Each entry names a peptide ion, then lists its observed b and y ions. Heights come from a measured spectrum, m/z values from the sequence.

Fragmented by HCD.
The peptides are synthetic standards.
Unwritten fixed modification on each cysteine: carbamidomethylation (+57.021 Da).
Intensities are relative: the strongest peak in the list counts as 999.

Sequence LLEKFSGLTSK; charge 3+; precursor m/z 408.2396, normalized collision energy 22
[
- 147.113 (20) [y1]
- 227.175 (140) [b2]
- 234.145 (30) [y2]
- 335.193 (80) [y3]
- 434.250 (150) [y8^2]
- 448.277 (20) [y4]
- 498.772 (729) [y9^2]
- 505.298 (80) [y5]
- 555.314 (999) [y10^2]
- 592.330 (100) [y6]
- 739.398 (190) [y7]
- 775.435 (30) [b7]
- 867.493 (40) [y8]
]

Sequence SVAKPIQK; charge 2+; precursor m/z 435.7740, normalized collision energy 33
[
- 147.113 (413) [y1]
- 187.108 (362) [b2]
- 258.145 (224) [b3]
- 275.171 (155) [y2]
- 307.205 (17) [y5^2]
- 342.724 (69) [y6^2]
- 386.240 (17) [b4]
- 388.255 (52) [y3]
- 392.258 (69) [y7^2]
- 483.293 (17) [b5]
- 485.308 (999) [y4]
- 596.377 (103) [b6]
- 613.403 (172) [y5]
- 684.440 (723) [y6]
- 783.509 (17) [y7]
]

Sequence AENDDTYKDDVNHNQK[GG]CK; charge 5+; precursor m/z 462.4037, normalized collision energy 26
[
- 147.113 (80) [y1]
- 201.087 (759) [b2]
- 307.143 (250) [y2]
- 315.130 (60) [b3]
- 381.189 (60) [y8^3]
- 430.157 (110) [b4]
- 464.725 (130) [y6^2]
- 500.572 (140) [y11^3]
- 521.746 (390) [y7^2]
- 545.184 (60) [b5]
- 554.927 (440) [y12^3]
- 571.280 (160) [y8^2]
- 584.225 (100) [b10^2]
- 588.609 (619) [y13^3]
- 626.951 (490) [y14^3]
- 628.794 (160) [y9^2]
- 665.294 (999) [y15^3]
- 677.340 (60) [y4]
- 686.307 (460) [y10^2]
- 703.308 (140) [y16^3]
- 721.299 (80) [b17^3]
- 750.355 (170) [y11^2]
- 791.383 (60) [y5]
]

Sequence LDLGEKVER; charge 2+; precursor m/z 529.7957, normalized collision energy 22
[
- 175.119 (60) [y1]
- 229.118 (70) [b2]
- 304.162 (20) [y2]
- 342.202 (30) [b3]
- 359.198 (30) [y6^2]
- 403.230 (40) [y3]
- 415.740 (999) [y7^2]
- 473.254 (200) [y8^2]
- 528.266 (30) [b5]
- 531.325 (80) [y4]
- 656.361 (10) [b6]
- 660.367 (40) [y5]
- 717.389 (140) [y6]
- 755.430 (10) [b7]
- 830.473 (70) [y7]
- 884.472 (40) [b8]
- 945.500 (20) [y8]
]

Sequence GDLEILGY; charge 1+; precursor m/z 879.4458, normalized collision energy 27
[
- 182.081 (30) [y1]
- 239.103 (40) [y2]
- 286.140 (320) [b3]
- 352.187 (80) [y3]
- 415.182 (979) [b4]
- 465.271 (70) [y4]
- 528.266 (999) [b5]
- 641.350 (270) [b6]
- 698.372 (90) [b7]
]

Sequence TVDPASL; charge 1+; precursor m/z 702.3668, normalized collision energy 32
[
- 132.102 (20) [y1]
- 201.123 (160) [b2]
- 219.134 (150) [y2]
- 290.171 (70) [y3]
- 316.150 (280) [b3]
- 387.224 (999) [y4]
- 413.203 (60) [b4]
- 484.240 (170) [b5]
- 502.251 (240) [y5]
- 571.272 (90) [b6]
]

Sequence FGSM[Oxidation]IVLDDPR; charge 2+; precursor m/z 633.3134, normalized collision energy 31
[
- 175.119 (30) [y1]
- 205.097 (30) [b2]
- 272.172 (999) [y2]
- 292.129 (40) [b3]
- 387.199 (20) [y3]
- 439.165 (70) [b4]
- 502.226 (30) [y4]
- 552.249 (60) [b5]
- 615.310 (120) [y5]
- 651.317 (40) [b6]
- 714.378 (190) [y6]
- 764.401 (20) [b7]
- 827.462 (90) [y7]
- 974.498 (10) [y8]
- 994.455 (30) [b9]
- 1118.551 (20) [y10]
]

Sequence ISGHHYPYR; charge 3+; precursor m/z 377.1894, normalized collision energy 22
[
- 175.119 (10) [y1]
- 201.123 (20) [b2]
- 348.167 (10) [b6^2]
- 368.182 (50) [y5^2]
- 435.235 (100) [y3]
- 436.712 (80) [y6^2]
- 465.222 (130) [y7^2]
- 508.738 (999) [y8^2]
- 532.263 (20) [b5]
- 598.298 (70) [y4]
- 735.357 (80) [y5]
]

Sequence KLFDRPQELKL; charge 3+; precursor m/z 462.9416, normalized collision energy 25
[
- 132.102 (200) [y1]
- 242.186 (100) [b2]
- 260.197 (100) [y2]
- 330.695 (10) [b5^2]
- 373.281 (70) [y3]
- 442.272 (80) [y7^2]
- 443.251 (20) [b7^2]
- 499.785 (70) [y8^2]
- 504.282 (30) [b4]
- 507.772 (200) [b8^2]
- 564.314 (350) [b9^2]
- 573.319 (949) [y9^2]
- 628.362 (310) [b10^2]
- 629.861 (999) [y10^2]
- 727.435 (20) [y6]
- 1014.537 (50) [b8]
- 1127.621 (50) [b9]
]

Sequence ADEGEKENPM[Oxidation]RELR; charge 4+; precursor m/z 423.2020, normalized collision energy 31
[
- 175.119 (310) [y1]
- 187.071 (999) [b2]
- 273.150 (110) [y6^3]
- 288.203 (779) [y2]
- 360.695 (50) [y5^2]
- 396.877 (200) [y9^3]
- 409.221 (529) [y6^2]
- 417.246 (50) [y3]
- 458.898 (809) [y11^3]
- 466.243 (500) [y7^2]
- 501.912 (450) [y12^3]
- 530.764 (669) [y8^2]
- 540.255 (809) [y13^3]
- 594.811 (689) [y9^2]
- 659.333 (170) [y10^2]
- 687.843 (719) [y11^2]
]

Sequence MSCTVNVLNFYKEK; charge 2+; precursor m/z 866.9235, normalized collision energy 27
[
- 147.113 (100) [y1]
- 480.158 (200) [b4]
- 567.314 (200) [y4]
- 714.382 (200) [y5]
- 757.887 (500) [y12^2]
- 792.338 (200) [b7]
- 801.403 (500) [y13^2]
- 828.425 (400) [y6]
- 941.509 (699) [y7]
- 1040.578 (200) [y8]
- 1154.620 (999) [y9]
- 1253.689 (300) [y10]
- 1354.737 (200) [y11]
]

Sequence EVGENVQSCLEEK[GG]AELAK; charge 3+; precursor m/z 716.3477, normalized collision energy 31
[
- 147.113 (470) [y1]
- 218.150 (689) [y2]
- 229.118 (529) [b2]
- 286.140 (130) [b3]
- 331.234 (539) [y3]
- 415.182 (70) [b4]
- 451.751 (50) [y7^2]
- 460.277 (420) [y4]
- 516.272 (130) [y8^2]
- 529.225 (60) [b5]
- 531.314 (749) [y5]
- 572.814 (140) [y9^2]
- 628.294 (60) [b6]
- 652.829 (350) [y10^2]
- 696.345 (899) [y11^2]
- 760.375 (539) [y12^2]
- 773.452 (529) [y6]
- 809.909 (450) [y13^2]
- 843.384 (60) [b8]
- 866.930 (440) [y14^2]
- 902.494 (819) [y7]
- 931.452 (120) [y15^2]
- 959.962 (639) [y16^2]
- 1031.537 (999) [y8]
- 1144.621 (490) [y9]
- 1245.542 (80) [b11]
- 1304.651 (340) [y10]
- 1391.683 (709) [y11]
- 1519.742 (260) [y12]
]

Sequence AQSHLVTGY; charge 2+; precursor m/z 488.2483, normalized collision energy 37
[
- 182.081 (999) [y1]
- 200.103 (60) [b2]
- 239.103 (490) [y2]
- 287.135 (20) [b3]
- 340.150 (60) [y3]
- 424.194 (390) [b4]
- 537.278 (460) [b5]
- 636.346 (150) [b6]
- 737.394 (20) [b7]
- 776.394 (30) [y7]
- 794.416 (30) [b8]
]